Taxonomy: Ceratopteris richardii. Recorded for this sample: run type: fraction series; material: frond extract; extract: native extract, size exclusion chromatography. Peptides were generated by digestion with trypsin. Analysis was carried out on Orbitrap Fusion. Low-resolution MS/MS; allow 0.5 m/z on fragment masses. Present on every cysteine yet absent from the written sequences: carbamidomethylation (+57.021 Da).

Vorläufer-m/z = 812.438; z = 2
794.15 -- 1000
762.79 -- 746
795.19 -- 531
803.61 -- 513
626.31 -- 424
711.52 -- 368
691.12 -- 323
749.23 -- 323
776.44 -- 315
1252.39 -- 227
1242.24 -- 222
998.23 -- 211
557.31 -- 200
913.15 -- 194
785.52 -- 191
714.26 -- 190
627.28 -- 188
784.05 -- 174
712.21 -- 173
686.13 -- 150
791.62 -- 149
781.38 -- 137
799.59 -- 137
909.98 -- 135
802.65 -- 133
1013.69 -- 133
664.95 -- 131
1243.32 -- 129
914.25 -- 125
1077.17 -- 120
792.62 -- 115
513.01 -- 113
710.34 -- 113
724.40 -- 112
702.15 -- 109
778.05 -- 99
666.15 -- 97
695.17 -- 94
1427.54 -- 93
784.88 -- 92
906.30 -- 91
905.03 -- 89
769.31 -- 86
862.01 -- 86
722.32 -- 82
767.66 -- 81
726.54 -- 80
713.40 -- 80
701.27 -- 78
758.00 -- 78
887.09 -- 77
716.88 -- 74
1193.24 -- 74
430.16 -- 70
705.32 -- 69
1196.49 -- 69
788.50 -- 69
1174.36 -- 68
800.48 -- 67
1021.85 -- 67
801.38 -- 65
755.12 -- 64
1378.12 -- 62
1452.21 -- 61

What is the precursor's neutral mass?
Neutral mass: 1622.861 Da; formula: (m/z − 1.00728) × 2.

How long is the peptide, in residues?
The peptide is 15 residues long.

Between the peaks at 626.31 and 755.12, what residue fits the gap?
gap=128.81; residue=glutamate (E); residue mass=129.04

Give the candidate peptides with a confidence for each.
VPGKDDVTGEPLIQR
Confidence: firm

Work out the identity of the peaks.
626.31 = y5, 755.12 = y6, 913.15 = y8, 1242.24 = y11, 1427.54 = y13, 714.26 = y13(2+), 762.79 = y14(2+), 998.23 = b10, 705.32 = y13-H2O(2+), 794.15 = b8-H2O, 1077.17 = b11-H2O, 803.61 = precursor-H2O(2+), 627.28 = y5 M+1, 795.19 = b8-H2O M+1, 914.25 = y8 M+1, 1243.32 = y11 M+1